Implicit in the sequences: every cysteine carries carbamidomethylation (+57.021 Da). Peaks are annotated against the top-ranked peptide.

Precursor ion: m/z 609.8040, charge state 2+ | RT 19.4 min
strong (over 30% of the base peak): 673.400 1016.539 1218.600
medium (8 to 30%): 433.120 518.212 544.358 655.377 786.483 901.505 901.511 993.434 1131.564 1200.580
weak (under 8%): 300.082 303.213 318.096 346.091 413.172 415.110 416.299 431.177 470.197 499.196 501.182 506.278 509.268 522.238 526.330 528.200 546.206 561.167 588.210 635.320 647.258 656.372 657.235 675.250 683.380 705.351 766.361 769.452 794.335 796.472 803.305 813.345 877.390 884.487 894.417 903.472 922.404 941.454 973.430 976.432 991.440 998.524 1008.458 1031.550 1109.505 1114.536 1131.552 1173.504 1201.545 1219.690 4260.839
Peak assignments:
ion	m/z
y2	303.21
y3	416.30
y4	544.36
y5	673.40
y6	786.48
y7	901.51
y8	1016.54
y9	1131.56
b3	318.10
b4	433.12
b5	546.21
b6	675.25
b7	803.31
y5-NH3	656.37
y6-NH3	769.45
y7-NH3	884.49
y8-H2O	998.52
y9-NH3	1114.54
b3-H2O	300.08
b4-H2O	415.11
b5-H2O	528.20
b6-H2O	657.24
a5	518.21
a6	647.26
prec	1218.60
int. DDD	346.09
Candidate: SDDDIEQLKR
Confidence: 99%
Modified residues: none | Elemental formula: C49H83N15O21 | Theoretical neutral mass: 1217.5888 Da | Precursor error: +3.8 ppm | Share of listed intensity explained: 76% | Stretches of unproven order: K9-R10

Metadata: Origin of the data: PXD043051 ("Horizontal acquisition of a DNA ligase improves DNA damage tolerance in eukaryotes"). The material is from Adineta vaga. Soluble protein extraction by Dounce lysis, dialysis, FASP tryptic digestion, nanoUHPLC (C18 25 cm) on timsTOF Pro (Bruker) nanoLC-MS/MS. Sample conditions: material: whole animal soluble protein extract. Proteins were cut into peptides with trypsin. The instrument in this experiment was timsTOF Pro.